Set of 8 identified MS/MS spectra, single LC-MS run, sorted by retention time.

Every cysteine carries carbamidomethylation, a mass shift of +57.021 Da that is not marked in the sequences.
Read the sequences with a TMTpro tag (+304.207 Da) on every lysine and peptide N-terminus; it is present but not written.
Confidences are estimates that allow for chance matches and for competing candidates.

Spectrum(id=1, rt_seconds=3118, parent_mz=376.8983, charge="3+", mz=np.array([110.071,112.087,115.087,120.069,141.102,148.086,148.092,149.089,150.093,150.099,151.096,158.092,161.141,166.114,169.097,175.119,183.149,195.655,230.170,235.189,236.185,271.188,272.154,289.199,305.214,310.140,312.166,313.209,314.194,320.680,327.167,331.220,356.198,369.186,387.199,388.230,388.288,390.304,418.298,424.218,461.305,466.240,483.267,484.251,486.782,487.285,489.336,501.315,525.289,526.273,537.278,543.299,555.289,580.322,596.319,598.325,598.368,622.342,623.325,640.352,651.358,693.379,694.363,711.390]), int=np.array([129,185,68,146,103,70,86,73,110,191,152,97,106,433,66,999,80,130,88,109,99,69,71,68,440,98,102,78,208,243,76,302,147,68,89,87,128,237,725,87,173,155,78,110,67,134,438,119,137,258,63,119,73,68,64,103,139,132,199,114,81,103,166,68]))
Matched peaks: {"112.087": "Imm-R-NH3", "141.102": "internal AP-CO", "158.092": "y1-NH3", "166.114": "y2++", "169.097": "internal AP", "175.119": "y1", "272.154": "y4++", "305.214": "whole tag", "310.140": "internal PPD", "312.166": "y5-NH3++", "313.209": "y2-H2O", "314.194": "y2-NH3", "320.680": "y5++", "331.220": "y2", "356.198": "y6++", "369.186": "internal PDR", "390.304": "a1", "418.298": "b1", "466.240": "internal PPDR", "489.336": "b2", "525.289": "y4-H2O", "526.273": "y4-NH3", "543.299": "y4", "622.342": "y5-H2O", "623.325": "y5-NH3", "640.352": "y5", "693.379": "y6-H2O", "694.363": "y6-NH3", "711.390": "y6"}
Ranked matches: {"IAPPDRR": "confident, 98%"}
PTMs: only the fixed ones
Molecular formula: C43[13C]7H86N14[15N]2O13
Share of listed intensity explained: 65%

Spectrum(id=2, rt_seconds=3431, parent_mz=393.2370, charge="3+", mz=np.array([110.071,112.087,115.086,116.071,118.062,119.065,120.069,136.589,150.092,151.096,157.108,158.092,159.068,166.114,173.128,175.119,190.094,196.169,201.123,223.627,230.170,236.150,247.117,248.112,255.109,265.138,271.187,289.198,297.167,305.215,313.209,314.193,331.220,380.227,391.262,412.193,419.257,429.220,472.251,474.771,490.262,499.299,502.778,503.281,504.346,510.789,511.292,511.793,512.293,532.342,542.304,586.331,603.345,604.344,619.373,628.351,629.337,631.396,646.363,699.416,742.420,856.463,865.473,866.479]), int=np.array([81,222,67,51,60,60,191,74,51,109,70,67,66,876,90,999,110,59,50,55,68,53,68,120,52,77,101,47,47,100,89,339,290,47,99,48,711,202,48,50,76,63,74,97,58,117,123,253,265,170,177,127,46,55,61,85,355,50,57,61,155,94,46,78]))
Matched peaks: {"112.087": "Imm-R-NH3", "157.108": "y1-H2O", "158.092": "y1-NH3", "166.114": "y2++", "173.128": "internal LS-CO", "175.119": "y1", "201.123": "internal LS", "223.627": "y3++", "305.215": "whole tag", "313.209": "y2-H2O", "314.193": "y2-NH3", "331.220": "y2", "380.227": "y6++", "391.262": "a1", "419.257": "b1", "429.220": "y3-NH3", "472.251": "internal SLDR", "504.346": "a2", "532.342": "b2", "542.304": "y4-NH3", "619.373": "b3", "628.351": "y5-H2O", "629.337": "y5-NH3", "646.363": "y5", "742.420": "y6-NH3"}
Ranked matches: {"NLSLDRR": "confident, 99%"}
PTMs: only the fixed ones
Molecular formula: C43[13C]7H89N15[15N]2O15
Share of listed intensity explained: 62%
From protein: Splicing regulator ARVCF (ARVCF, O00192)

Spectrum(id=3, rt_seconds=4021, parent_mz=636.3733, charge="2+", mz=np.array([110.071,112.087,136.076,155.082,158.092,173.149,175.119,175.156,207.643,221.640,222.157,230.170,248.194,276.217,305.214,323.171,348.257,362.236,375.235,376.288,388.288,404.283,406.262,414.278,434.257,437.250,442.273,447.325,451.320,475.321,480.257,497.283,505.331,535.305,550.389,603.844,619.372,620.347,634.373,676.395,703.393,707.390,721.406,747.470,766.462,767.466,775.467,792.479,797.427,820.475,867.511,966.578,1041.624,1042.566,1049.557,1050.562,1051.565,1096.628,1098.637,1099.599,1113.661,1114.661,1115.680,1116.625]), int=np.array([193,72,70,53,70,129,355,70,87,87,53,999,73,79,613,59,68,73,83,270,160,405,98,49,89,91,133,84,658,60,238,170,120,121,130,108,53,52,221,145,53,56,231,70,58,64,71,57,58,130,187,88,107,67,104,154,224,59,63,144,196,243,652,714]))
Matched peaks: {"112.087": "Imm-R-NH3", "158.092": "y1-NH3", "175.119": "y1", "305.214": "whole tag", "362.236": "b1", "447.325": "a2", "475.321": "b2", "480.257": "y5-NH3", "497.283": "y5", "619.372": "b4", "676.395": "b5", "747.470": "a6", "775.467": "b6", "797.427": "y9"}
Ranked matches: {"GLSGGVPGPAR": "fairly confident, 90%"}
PTMs: only the fixed ones
Molecular formula: C49[13C]7H95N15[15N]2O16
Share of listed intensity explained: 20%
From protein: Adhesion G protein-coupled receptor A2 (ADGRA2, Q96PE1)

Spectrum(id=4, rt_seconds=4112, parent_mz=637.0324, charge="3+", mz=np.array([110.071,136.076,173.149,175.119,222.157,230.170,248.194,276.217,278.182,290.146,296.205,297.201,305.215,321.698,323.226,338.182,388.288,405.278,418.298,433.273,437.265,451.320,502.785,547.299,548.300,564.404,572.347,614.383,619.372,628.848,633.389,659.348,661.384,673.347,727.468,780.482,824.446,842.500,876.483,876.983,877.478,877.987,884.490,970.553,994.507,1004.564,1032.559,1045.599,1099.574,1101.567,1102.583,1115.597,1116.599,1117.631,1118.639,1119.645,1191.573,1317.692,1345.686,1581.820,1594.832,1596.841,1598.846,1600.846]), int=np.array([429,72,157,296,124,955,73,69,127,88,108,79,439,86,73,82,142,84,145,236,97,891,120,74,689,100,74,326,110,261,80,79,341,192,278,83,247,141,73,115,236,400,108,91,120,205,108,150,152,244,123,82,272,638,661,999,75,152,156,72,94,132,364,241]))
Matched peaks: {"305.215": "whole tag", "405.278": "a1", "433.273": "b1", "451.320": "y1", "564.404": "y2", "572.347": "b2-NH3", "673.347": "b10++", "780.482": "y4", "884.490": "b6-NH3", "1004.564": "a7", "1032.559": "b7", "1317.692": "a10", "1345.686": "b10"}
Ranked matches: {"QRPSGAMPSEIK": "fairly confident, 90%"}
PTMs: only the fixed ones
Molecular formula: C70[13C]14H143N19[15N]4O24S
Share of listed intensity explained: 20%
From protein: Noggin (NOG, Q13253)

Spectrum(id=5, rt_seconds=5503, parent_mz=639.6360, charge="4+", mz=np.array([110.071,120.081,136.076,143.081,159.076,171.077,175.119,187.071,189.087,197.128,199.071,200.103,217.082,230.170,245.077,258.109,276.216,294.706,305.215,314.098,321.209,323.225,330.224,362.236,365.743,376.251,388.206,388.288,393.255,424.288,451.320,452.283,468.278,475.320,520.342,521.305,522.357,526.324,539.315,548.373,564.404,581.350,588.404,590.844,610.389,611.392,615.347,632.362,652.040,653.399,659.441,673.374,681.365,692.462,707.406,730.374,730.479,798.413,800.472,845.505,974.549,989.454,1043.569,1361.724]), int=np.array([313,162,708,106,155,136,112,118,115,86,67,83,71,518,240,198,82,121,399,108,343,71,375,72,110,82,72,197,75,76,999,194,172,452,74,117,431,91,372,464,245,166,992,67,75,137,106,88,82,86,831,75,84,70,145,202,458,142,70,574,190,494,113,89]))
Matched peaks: {"305.215": "whole tag", "451.320": "y1", "548.373": "y2", "632.362": "b11+++", "681.365": "b9++", "1361.724": "b9"}
Ranked matches: {"RLVEEVTDDKTLPK": "fairly confident, 90%"}
PTMs: only the fixed ones
Molecular formula: C95[13C]21H198N22[15N]6O34
Share of listed intensity explained: 15%
From protein: Guanosine-3',5'-bis(diphosphate) 3'-pyrophosphohydrolase MESH1 (HDDC3, Q8N4P3)

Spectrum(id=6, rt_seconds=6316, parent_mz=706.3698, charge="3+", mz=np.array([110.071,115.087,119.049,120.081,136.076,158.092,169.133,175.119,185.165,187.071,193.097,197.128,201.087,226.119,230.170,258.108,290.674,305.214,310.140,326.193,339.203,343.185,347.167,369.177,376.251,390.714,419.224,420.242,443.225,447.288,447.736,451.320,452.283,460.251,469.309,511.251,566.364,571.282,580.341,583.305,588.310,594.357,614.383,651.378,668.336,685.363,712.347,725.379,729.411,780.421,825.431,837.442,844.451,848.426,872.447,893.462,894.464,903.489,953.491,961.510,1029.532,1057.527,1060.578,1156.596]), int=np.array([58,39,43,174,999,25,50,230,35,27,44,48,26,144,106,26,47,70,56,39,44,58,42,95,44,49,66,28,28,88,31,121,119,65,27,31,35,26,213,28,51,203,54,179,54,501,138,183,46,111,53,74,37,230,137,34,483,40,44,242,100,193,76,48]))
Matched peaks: {"120.081": "Imm-F", "136.076": "Imm-Y", "158.092": "y1-NH3", "175.119": "y1", "187.071": "internal EG", "201.087": "internal AE", "226.119": "internal PQ", "258.108": "internal AEG", "305.214": "whole tag", "339.203": "internal PQI", "343.185": "y6++", "347.167": "y3", "443.225": "y4-NH3", "452.283": "b1", "460.251": "y4", "511.251": "internal PQIGD", "571.282": "y5-NH3", "580.341": "b2", "588.310": "y5", "651.378": "b3", "668.336": "y6-NH3", "685.363": "y6", "780.421": "b4", "837.442": "b5", "848.426": "y7", "894.464": "b6", "961.510": "y8", "1029.532": "a7", "1057.527": "b7", "1060.578": "y9", "1156.596": "b8"}
Ranked matches: {"FQAEGGYVLYPQIGDR": "confident, 99%"}
PTMs: only the fixed ones
Molecular formula: C91[13C]7H146N22[15N]2O28
Share of listed intensity explained: 69%
From protein: Ephrin-B3 (EFNB3, Q15768)

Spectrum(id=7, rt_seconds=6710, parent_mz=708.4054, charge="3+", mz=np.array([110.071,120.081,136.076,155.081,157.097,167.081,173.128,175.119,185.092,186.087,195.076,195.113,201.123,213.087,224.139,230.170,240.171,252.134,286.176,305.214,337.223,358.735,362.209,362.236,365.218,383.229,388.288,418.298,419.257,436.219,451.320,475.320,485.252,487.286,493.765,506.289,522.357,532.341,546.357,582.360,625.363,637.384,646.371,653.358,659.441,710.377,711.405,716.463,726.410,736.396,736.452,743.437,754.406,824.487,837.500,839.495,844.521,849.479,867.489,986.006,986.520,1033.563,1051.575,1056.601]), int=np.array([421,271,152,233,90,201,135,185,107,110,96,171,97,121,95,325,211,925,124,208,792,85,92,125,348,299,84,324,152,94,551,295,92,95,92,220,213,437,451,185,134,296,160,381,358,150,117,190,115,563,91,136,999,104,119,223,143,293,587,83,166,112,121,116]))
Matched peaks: {"305.214": "whole tag", "418.298": "b1", "451.320": "y1", "475.320": "b2", "532.341": "b3", "582.360": "y2", "711.405": "y3", "726.410": "b5-NH3", "743.437": "b5", "824.487": "y4", "986.520": "b7"}
Ranked matches: {"LGGPNQDLTVLEMK": "confident, 99%"}
PTMs: only the fixed ones
Molecular formula: C81[13C]14H161N19[15N]4O28S
Share of listed intensity explained: 18%
From protein: Protein OS-9 (OS9, Q13438)
Apparently also in the isolation window: IQIGQETVITVDAK [z=3] - y2 522.357, b2 546.357, y3 637.384, b3 659.441, b4 716.463, y4 736.452, y5 837.500, b5 844.521

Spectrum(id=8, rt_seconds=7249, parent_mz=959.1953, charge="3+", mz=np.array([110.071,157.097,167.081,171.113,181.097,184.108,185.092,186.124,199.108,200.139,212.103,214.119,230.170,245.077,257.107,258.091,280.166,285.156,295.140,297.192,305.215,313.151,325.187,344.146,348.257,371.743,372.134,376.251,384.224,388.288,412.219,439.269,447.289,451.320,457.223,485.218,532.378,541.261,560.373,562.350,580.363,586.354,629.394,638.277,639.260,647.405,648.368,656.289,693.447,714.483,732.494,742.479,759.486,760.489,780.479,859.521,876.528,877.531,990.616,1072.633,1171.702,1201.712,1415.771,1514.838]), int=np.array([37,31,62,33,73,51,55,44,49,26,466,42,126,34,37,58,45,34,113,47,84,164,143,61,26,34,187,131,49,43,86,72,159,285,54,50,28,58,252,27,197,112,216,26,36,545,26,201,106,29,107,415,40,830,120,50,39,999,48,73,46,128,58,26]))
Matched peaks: {"157.097": "internal PS-CO", "167.081": "internal PS-H2O", "171.113": "internal PT-CO", "181.097": "internal PT-H2O", "184.108": "internal PN-CO", "185.092": "internal PS", "186.124": "internal NV-CO", "199.108": "internal PT", "212.103": "internal PN", "214.119": "internal NV", "245.077": "internal ED", "258.091": "internal CP", "295.140": "internal PTN-H2O", "305.215": "whole tag", "313.151": "internal PTN", "325.187": "internal PNI", "344.146": "internal VED", "348.257": "a1", "372.134": "internal CPN", "376.251": "b1", "412.219": "internal PTNV", "439.269": "y5++", "447.289": "b2", "451.320": "y1", "485.218": "internal CPNI", "532.378": "a3", "541.261": "internal PTNVE", "560.373": "b3", "562.350": "y2-H2O", "580.363": "y2", "629.394": "b4-H2O", "647.405": "b4", "656.289": "internal PTNVED", "693.447": "y3", "732.494": "a5", "742.479": "b5-H2O", "760.489": "b5", "780.479": "y4", "859.521": "y5-H2O", "877.531": "y5", "990.616": "y6", "1072.633": "b8", "1171.702": "b9", "1201.712": "y8", "1415.771": "b11", "1514.838": "b12"}
Ranked matches: {"AALSLPTNVEDVCPNIPSLEK": "confident, 99%"}
PTMs: only the fixed ones
Molecular formula: C114[13C]14H213N27[15N]4O40S
Share of listed intensity explained: 89%
From protein: Ryanodine receptor 2 (RYR2, Q92736)

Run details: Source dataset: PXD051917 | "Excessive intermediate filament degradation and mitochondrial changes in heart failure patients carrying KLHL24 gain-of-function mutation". Taxonomy: Homo sapiens. The digest was prepared with trypsin. Measured on Orbitrap Exploris 480 (HCD).